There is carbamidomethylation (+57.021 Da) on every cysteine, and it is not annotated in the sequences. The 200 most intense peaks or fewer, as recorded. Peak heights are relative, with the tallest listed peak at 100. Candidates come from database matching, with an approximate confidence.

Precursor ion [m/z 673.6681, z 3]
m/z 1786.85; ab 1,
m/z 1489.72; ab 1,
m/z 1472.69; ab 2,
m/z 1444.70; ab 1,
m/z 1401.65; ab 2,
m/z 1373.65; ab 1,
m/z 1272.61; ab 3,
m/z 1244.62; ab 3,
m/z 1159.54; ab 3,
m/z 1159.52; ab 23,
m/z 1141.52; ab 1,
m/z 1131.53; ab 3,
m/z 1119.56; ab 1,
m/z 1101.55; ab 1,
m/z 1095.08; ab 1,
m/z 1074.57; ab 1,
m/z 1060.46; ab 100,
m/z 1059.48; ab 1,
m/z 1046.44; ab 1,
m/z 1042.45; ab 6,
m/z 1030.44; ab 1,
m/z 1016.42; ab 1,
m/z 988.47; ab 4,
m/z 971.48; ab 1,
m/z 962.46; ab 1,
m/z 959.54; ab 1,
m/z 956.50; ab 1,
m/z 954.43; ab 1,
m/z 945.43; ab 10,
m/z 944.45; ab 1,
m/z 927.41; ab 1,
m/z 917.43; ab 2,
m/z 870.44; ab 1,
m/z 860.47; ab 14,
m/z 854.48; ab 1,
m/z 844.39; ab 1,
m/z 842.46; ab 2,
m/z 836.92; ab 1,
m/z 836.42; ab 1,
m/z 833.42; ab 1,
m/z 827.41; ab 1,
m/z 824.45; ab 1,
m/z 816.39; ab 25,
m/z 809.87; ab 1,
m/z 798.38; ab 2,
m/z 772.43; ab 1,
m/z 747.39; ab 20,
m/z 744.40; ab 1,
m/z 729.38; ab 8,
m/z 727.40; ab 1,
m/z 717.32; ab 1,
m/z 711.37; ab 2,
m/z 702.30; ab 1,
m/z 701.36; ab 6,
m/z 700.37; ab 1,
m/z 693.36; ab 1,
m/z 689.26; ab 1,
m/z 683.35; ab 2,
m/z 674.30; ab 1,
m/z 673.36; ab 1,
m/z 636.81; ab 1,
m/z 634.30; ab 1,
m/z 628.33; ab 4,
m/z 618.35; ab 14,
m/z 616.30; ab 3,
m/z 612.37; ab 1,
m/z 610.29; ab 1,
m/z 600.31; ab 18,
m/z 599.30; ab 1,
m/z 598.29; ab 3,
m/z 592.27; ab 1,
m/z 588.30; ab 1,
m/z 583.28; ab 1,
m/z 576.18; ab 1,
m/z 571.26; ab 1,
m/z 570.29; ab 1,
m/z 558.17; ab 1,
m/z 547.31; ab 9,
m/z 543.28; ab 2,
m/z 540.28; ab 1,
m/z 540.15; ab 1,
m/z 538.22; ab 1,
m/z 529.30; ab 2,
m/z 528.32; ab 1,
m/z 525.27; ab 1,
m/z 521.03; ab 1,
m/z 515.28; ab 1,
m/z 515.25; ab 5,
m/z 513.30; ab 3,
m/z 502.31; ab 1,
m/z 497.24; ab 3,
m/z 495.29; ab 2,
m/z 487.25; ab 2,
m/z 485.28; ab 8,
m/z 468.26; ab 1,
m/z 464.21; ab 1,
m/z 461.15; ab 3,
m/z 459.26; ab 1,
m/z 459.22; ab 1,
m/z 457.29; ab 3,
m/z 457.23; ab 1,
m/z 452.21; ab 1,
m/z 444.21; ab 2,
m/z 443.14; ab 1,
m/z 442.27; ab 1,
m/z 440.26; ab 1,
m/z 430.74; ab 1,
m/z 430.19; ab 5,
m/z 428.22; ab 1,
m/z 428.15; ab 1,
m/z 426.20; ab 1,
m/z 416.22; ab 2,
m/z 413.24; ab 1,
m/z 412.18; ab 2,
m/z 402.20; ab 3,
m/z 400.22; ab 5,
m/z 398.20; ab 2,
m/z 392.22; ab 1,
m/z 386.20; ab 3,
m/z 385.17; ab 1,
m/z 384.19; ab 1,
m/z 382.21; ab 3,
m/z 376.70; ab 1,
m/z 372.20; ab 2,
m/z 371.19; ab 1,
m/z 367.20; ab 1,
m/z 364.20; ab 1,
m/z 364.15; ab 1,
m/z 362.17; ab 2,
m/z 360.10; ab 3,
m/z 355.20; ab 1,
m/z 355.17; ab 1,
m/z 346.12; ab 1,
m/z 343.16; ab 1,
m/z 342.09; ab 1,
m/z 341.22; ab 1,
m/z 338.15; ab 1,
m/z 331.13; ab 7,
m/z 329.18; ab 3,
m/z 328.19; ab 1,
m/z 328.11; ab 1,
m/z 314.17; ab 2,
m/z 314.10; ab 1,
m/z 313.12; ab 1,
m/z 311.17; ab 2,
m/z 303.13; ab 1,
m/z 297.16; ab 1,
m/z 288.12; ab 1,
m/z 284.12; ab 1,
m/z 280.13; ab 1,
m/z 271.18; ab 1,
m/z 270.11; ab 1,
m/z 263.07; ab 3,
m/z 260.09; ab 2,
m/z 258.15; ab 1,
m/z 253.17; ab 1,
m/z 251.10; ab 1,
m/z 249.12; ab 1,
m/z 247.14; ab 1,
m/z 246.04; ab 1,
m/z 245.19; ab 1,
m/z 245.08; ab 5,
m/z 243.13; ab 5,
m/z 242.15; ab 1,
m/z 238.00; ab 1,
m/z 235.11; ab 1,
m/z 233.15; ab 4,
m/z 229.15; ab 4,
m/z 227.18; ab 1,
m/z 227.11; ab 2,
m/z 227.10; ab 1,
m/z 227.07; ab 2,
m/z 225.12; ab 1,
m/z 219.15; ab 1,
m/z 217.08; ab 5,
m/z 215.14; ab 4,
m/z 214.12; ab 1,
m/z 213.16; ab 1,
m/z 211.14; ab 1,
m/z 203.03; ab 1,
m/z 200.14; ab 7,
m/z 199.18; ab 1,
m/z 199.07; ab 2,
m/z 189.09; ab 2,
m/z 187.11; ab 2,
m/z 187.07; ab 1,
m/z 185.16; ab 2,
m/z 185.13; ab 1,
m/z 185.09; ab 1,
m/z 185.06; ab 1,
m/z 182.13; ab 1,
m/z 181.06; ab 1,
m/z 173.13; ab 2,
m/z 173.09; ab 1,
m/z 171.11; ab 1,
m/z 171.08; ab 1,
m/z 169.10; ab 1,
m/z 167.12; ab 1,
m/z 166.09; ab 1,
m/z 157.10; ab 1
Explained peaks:
  185.16 int(VI-CO)
  187.07 int(AD)
  189.09 int(DT-CO)
  199.07 int(DT-H2O)
  200.14 int(AK)
  213.16 int(VI)
  215.14 y2-H2O
  217.08 int(DT)
  225.12 int(IE-H2O)
  227.07 int(DE-H2O)
  227.11 b2-NH3
  233.15 y2
  242.15 int(QI)
  243.13 int(IE)
  245.08 int(DE)
  270.11 int(ADT-H2O)
  271.18 int(AKA)
  288.12 int(ADT)
  311.17 int(EAK-H2O)
  314.17 int(IEA)
  328.11 int(TDE-H2O)
  328.19 int(DVI)
  329.18 int(EAK)
  342.09 int(DED-H2O)
  346.12 int(TDE)
  355.17 b3-NH3
  360.10 int(DED)
  372.20 b3
  386.20 int(AKAD)
  400.22 int(EAKA)
  413.24 int(VIEA)
  416.22 int(KADT)
  430.74 y8++
  442.27 int(IEAK)
  457.23 int(EDVI)
  457.29 a4
  461.15 int(DTDE)
  464.21 b8-H2O++
  468.26 b4-NH3
  485.28 b4
  529.30 y5-H2O
  547.31 y5
  571.26 b10-H2O++
  583.28 b5-NH3
  600.31 b5
  618.35 y6
  636.81 b11++
  683.35 b6-H2O
  701.36 b6
  729.38 y7-H2O
  747.39 y7
  798.38 b7-H2O
  816.39 b7
  827.41 b15-H2O++
  836.42 b15++
  842.46 y8-H2O
  860.47 y8
  917.43 a8
  944.45 b17++
  945.43 b8
  959.54 y9
  1042.45 b9-H2O
  1060.46 b9
  1074.57 y10
  1131.53 a10
  1141.52 b10-H2O
  1159.52 b10
  1244.62 a11
  1272.61 b11
  1373.65 a12
  1401.65 b12
  1444.70 a13
  1472.69 b13
  1786.85 b16
Possible identities: {"SRQIDTDEDVIEAKADTL": "firm"}
PTMs: none; Molecular formula: C83H139N23O35; Monoisotopic mass: 2017.9804 Da; Error: +1.0 ppm; Matched intensity: 74%; Backbone bonds with an ion: 14 of 17; Precursor neutral mass: 2017.982 Da; Order not shown by the fragments: S1-Q3, K14-A15

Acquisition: Organism(s): Caenorhabditis elegans. Sample details: strain: syp-4::ha(ie29); gfp::cosa-1(meIs8); genotype: HA-tagged SYP-4, GFP-tagged COSA-1; material: meiotic nuclei from germline; time: young adult (48 hours after L1); medium: peptone-enriched nematode growth medium with E. coli OP50; treatment: bait: anti-HA antibody (SYP-4::HA); extract: anti-HA immunoprecipitation, in-gel digestion. Proteins were digested with chymotrypsin.